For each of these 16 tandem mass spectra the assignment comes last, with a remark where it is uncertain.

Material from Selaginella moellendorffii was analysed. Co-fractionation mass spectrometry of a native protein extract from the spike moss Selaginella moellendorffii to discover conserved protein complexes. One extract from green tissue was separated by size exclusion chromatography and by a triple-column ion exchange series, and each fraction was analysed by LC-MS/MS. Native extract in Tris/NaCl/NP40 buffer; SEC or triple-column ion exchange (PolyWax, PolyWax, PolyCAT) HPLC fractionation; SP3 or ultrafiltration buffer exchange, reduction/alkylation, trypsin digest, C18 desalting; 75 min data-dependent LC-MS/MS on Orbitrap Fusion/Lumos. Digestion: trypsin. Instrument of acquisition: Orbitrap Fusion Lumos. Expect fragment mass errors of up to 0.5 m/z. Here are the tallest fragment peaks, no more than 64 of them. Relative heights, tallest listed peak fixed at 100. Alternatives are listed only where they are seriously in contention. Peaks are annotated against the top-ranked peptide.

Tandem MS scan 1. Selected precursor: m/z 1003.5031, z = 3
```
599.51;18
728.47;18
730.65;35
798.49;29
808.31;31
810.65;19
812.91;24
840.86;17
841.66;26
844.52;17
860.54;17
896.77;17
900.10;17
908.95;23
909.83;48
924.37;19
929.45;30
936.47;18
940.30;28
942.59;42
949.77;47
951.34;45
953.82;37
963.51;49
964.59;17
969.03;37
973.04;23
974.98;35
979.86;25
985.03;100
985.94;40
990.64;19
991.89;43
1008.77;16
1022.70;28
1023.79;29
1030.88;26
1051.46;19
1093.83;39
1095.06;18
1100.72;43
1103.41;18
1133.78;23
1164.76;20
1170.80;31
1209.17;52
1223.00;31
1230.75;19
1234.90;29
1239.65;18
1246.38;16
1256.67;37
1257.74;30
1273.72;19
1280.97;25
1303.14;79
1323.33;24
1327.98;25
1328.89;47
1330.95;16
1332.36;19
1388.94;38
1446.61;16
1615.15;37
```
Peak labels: no ion series assigned
Candidate sequences: no reliable match
Neutral mass: 3007.487 Da

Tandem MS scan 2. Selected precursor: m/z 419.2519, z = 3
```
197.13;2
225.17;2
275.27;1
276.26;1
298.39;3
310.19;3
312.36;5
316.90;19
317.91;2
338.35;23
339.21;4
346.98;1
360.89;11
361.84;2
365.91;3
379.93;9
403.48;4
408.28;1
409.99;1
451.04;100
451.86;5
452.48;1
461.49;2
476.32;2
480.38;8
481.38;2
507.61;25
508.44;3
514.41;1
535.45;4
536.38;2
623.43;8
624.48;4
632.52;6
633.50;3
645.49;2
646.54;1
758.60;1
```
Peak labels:
y3: 316.90
b3-H2O: 338.35
b7-H2O++: 379.93
y8++: 451.04
y4: 480.38
y4 isotope: 481.38
y9++: 507.61
Candidate sequences:
1. EILGHLLYVAK (favoured)
Neutral mass: 1254.734 Da

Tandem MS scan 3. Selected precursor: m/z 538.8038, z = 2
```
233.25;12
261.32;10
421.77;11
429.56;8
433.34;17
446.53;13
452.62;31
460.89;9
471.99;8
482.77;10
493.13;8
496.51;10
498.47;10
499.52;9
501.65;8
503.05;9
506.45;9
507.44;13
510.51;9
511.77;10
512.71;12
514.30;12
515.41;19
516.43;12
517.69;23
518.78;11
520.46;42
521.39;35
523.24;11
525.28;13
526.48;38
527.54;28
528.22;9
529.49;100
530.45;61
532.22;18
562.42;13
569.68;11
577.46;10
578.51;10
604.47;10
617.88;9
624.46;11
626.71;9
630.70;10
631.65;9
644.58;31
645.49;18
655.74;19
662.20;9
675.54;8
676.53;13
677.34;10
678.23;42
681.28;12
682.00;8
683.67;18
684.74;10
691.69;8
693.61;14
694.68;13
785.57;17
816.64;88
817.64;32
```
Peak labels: no ion series assigned
Candidate sequences: not identified
Neutral mass: 1075.593 Da

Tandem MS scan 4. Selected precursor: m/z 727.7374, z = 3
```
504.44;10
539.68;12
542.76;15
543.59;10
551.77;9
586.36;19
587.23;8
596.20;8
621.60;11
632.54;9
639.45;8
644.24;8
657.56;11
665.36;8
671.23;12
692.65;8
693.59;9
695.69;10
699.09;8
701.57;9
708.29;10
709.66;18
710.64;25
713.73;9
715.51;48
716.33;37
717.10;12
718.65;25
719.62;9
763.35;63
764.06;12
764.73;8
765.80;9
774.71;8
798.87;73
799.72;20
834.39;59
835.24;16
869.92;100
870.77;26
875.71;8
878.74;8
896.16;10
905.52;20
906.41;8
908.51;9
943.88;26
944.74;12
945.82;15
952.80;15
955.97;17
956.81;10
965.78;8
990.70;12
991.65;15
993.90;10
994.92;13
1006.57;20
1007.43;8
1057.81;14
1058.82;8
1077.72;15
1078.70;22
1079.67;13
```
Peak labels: no ion series assigned
Candidate sequences: not identified
Neutral mass: 2180.190 Da

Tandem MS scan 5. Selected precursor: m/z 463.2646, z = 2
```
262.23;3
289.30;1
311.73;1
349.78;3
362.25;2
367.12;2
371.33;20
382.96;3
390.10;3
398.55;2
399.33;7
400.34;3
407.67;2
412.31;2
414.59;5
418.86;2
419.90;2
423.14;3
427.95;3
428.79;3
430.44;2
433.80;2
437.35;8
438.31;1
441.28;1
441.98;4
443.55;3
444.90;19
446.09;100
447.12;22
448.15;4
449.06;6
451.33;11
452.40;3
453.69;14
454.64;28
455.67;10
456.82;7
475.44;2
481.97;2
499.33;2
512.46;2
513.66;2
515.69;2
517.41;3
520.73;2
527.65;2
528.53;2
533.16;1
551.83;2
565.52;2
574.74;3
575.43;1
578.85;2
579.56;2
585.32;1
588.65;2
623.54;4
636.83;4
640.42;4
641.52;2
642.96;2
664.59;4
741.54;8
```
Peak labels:
y2: 262.23
y6++: 371.33
y3: 399.33
precursor-H2O++: 454.64
y5: 640.42
y5 isotope: 641.52
b6: 664.59
y6: 741.54
Candidate sequences:
1. AITQLHSR (probable)
Precursor mass error: +0.6 ppm; Backbone bonds with an ion: 4 of 7; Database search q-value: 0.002; Neutral mass: 924.515 Da

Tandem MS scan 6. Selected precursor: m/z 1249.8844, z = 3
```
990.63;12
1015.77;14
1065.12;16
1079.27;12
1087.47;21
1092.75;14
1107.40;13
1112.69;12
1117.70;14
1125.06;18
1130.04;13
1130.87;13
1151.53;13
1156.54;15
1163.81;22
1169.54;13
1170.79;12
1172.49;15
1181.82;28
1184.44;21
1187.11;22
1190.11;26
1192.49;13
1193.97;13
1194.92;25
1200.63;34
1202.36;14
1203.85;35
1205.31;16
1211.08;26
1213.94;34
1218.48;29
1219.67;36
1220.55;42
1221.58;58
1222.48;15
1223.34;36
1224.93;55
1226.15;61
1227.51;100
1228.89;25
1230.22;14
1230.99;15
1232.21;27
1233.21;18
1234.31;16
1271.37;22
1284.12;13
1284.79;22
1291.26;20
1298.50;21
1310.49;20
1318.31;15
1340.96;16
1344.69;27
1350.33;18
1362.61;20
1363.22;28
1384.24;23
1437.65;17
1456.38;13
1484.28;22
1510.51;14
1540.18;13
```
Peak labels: no ion series assigned
Candidate sequences: no confident match
Neutral mass: 3746.631 Da

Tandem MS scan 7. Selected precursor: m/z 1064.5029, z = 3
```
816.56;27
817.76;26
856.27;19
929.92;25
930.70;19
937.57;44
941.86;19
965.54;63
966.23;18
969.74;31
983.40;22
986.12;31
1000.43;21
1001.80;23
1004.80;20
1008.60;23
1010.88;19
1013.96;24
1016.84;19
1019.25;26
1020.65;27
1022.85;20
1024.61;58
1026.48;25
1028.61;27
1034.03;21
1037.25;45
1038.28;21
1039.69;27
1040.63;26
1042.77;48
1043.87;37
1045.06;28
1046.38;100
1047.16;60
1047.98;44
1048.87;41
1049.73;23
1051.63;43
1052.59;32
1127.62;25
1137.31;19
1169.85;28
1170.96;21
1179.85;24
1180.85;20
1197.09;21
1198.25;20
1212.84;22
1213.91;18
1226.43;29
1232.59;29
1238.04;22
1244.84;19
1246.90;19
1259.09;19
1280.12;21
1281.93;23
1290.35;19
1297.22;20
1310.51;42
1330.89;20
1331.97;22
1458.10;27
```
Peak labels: no ion series assigned
Candidate sequences: unknown
Neutral mass: 3190.487 Da

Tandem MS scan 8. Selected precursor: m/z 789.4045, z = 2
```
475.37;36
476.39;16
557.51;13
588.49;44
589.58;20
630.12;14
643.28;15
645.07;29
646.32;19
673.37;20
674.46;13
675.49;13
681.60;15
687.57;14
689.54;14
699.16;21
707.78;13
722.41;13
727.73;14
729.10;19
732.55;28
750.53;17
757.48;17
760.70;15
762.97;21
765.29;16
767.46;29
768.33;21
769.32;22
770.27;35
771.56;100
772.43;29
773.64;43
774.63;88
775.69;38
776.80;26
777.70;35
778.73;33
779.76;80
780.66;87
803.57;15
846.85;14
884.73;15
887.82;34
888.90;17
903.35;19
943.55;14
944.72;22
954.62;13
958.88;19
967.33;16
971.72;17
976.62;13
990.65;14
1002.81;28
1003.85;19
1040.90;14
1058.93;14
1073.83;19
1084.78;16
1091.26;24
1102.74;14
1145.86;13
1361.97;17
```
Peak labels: no ion series assigned
Candidate sequences: not identified
Neutral mass: 1576.794 Da

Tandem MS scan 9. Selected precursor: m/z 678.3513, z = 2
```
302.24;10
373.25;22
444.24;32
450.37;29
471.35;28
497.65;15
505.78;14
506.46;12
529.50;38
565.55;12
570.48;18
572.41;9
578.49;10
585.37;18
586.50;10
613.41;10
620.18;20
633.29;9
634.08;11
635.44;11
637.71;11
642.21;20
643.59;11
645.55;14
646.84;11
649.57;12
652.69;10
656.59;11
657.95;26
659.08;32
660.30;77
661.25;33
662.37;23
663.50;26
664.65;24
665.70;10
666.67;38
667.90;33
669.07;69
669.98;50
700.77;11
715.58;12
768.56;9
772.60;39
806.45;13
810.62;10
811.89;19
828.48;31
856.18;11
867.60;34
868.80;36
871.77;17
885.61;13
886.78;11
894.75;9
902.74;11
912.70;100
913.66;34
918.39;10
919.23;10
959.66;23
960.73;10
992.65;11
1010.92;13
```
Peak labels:
b3: 302.24
b4: 373.25
b5: 444.24
y5: 471.35
y6: 570.48
precursor-H2O++: 669.07
b10: 885.61
y10: 912.70
y10 isotope: 913.66
Candidate sequences:
1. [+42.0106]-STAAAPASSVPAGAR (outside chance)
Neutral mass: 1354.688 Da

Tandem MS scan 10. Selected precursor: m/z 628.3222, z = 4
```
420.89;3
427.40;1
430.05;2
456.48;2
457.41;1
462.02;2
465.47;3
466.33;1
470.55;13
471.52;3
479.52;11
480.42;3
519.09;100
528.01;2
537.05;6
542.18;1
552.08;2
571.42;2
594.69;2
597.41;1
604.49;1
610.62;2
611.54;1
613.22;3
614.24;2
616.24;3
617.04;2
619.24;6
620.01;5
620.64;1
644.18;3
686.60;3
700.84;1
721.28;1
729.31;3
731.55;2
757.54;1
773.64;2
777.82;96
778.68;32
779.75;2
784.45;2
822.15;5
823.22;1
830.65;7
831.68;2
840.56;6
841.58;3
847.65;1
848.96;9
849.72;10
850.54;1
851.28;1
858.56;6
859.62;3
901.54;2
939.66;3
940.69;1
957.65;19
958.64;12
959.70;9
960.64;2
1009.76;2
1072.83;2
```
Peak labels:
b9-H2O++: 470.55
b5 or b9++: 479.52
y15+++: 519.09
b12++: 613.22
y12++: 644.18
y15++: 777.82
b8-H2O: 840.56
b8: 858.56
b8 isotope: 859.62
b9-H2O: 939.66
b9-H2O isotope: 940.69
b9: 957.65
b9 isotope: 958.64
Candidate sequences:
1. AGHVNYDTVPGIVYTHPEVASVGK (probable)
Precursor mass error: -0.2 ppm; Backbone bonds with an ion: 3 of 23; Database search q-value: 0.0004; Neutral mass: 2509.260 Da

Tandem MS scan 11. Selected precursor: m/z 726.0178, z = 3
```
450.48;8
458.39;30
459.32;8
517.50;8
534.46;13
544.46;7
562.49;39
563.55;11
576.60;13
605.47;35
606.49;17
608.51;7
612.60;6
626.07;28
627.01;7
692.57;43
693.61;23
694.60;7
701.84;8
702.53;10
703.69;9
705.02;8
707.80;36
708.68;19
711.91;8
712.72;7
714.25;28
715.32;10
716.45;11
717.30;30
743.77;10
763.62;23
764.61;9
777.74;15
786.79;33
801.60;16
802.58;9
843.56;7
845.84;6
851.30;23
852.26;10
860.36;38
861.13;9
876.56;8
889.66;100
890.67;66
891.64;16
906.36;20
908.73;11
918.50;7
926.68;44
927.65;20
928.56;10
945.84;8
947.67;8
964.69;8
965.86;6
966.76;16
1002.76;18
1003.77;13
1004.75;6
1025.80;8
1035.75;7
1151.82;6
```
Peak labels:
b4: 450.48
y4: 458.39
y4 isotope: 459.32
b11++: 576.60
y5: 605.47
y5 isotope: 606.49
b12++: 626.07
y6: 692.57
y6 isotope: 693.61
b13++: 707.80
y7: 763.62
y7 isotope: 764.61
b15-H2O++: 777.74
b15++: 786.79
b16-H2O++: 851.30
b16++: 860.36
b8: 876.56
b17++: 908.73
y8: 926.68
y8 isotope: 927.65
b9: 947.67
y9: 1025.80
b11: 1151.82
Candidate sequences:
1. YTGKPAEEAGFVYASFPDAR (secure)
Precursor mass error: +2.0 ppm; Backbone bonds with an ion: 10 of 19; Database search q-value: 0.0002; Neutral mass: 2175.032 Da

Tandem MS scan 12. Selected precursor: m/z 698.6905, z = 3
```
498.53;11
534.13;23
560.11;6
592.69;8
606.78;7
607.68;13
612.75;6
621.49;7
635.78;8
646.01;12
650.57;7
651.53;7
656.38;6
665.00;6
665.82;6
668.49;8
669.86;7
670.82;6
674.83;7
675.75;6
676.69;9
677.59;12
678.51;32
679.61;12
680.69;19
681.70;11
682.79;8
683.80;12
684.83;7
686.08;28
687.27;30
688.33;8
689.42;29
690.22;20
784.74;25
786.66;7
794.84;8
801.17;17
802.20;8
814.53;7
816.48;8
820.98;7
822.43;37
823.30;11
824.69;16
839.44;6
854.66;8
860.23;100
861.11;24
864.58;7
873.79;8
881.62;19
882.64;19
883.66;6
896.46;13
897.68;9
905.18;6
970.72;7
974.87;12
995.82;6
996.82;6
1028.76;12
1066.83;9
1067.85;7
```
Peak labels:
b11++: 498.53
b12++: 534.13
y8: 824.69
y9: 881.62
b10: 882.64
b10 isotope: 883.66
y19++: 905.18
b21++: 974.87
b11: 995.82
y10: 1028.76
b12: 1066.83
b12 isotope: 1067.85
Candidate sequences:
1. ITAQAPASAAIAFGSEM[+15.9949]SGGIK (probable)
Precursor mass error: +1.6 ppm; Backbone bonds with an ion: 7 of 21; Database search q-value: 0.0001; Neutral mass: 2093.050 Da

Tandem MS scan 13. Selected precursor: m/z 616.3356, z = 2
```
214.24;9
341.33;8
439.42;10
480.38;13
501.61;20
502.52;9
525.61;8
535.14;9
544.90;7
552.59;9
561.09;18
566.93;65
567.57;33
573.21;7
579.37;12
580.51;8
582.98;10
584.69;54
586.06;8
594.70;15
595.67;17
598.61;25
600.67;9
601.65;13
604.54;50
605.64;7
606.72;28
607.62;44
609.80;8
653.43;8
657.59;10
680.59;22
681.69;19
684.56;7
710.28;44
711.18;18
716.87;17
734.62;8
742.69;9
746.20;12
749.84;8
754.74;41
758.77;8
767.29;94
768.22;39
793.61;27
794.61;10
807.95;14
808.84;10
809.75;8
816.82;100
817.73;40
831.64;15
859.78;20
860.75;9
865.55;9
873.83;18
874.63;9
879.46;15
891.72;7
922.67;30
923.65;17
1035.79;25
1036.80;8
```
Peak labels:
b4: 439.42
y4: 480.38
b5: 552.59
y10++: 566.93
y5: 579.37
precursor-H2O++: 607.62
b6: 653.43
y6: 680.59
b7-H2O: 734.62
y7: 793.61
y7 isotope: 794.61
y8: 922.67
y8 isotope: 923.65
y9: 1035.79
y9 isotope: 1036.80
Candidate sequences:
1. VPIEITVGEM[+15.9949]K (secure)
Precursor mass error: +3.0 ppm; Backbone bonds with an ion: 7 of 10; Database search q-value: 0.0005; Neutral mass: 1230.657 Da

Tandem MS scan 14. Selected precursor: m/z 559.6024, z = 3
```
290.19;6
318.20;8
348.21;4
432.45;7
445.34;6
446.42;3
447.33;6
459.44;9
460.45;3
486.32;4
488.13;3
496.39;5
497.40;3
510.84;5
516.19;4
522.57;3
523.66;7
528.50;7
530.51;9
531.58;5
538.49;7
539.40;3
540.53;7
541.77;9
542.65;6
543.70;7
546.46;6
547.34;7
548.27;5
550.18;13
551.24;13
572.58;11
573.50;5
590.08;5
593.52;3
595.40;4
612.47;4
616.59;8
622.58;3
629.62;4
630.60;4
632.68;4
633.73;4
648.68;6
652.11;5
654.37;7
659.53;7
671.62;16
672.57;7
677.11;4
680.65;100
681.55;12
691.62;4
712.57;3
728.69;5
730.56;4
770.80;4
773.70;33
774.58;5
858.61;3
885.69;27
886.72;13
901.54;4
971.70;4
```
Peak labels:
b2: 318.20
y12-H2O++: 671.62
y12++: 680.65
y13++: 773.70
Candidate sequences:
1. MWGAFQDM[+15.9949]PHLLSK (secure)
Precursor mass error: +0.2 ppm; Backbone bonds with an ion: 2 of 13; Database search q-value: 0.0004; Protein's organism: Selaginella moellendorffii; Neutral mass: 1675.785 Da

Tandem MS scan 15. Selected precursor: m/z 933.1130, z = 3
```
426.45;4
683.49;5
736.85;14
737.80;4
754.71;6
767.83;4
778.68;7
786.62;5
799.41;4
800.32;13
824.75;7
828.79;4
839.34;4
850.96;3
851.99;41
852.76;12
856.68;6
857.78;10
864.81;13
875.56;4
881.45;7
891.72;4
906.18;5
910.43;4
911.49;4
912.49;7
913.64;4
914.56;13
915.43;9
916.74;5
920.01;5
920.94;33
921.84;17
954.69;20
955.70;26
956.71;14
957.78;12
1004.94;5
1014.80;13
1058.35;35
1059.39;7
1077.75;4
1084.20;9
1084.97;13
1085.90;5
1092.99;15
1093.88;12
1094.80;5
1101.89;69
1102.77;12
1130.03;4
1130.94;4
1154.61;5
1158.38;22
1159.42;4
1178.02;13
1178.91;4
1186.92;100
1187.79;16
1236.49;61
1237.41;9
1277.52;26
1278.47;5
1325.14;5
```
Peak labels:
b5: 426.45
b8: 683.49
y15++: 828.79
b18-H2O++: 851.99
y25+++: 857.78
y16++: 864.81
y19++: 1014.80
y20++: 1058.35
y21++: 1101.89
y22++: 1158.38
y23-NH3++ or y23-H2O++: 1178.02
y23++: 1186.92
y24++: 1236.49
Candidate sequences:
1. GVAVVGISSNSVATHPEDGPQMMAEDAK (probable)
Precursor mass error: +4.0 ppm; Backbone bonds with an ion: 9 of 27; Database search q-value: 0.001; Protein's organism: Selaginella moellendorffii; Neutral mass: 2796.317 Da

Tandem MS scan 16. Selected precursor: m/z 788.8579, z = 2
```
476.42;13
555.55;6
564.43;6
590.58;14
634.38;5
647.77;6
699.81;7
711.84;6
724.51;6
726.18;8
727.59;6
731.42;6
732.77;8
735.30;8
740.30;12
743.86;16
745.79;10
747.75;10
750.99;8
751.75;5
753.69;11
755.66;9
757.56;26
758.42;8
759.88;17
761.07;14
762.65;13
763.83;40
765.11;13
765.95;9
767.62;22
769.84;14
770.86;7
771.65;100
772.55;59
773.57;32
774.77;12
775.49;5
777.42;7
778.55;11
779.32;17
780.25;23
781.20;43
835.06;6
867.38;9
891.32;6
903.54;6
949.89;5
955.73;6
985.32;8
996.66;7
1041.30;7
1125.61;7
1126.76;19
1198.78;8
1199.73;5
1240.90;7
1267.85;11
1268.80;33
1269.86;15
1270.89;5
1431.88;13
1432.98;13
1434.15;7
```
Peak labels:
y7-H2O: 779.32
b8: 867.38
y9: 985.32
b9: 996.66
b10: 1125.61
Candidate sequences:
1. RYTGNGMSEEAAYK (probable)
Precursor mass error: +1.6 ppm; Backbone bonds with an ion: 4 of 13; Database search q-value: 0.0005; Protein's organism: Selaginella moellendorffii; Neutral mass: 1575.701 Da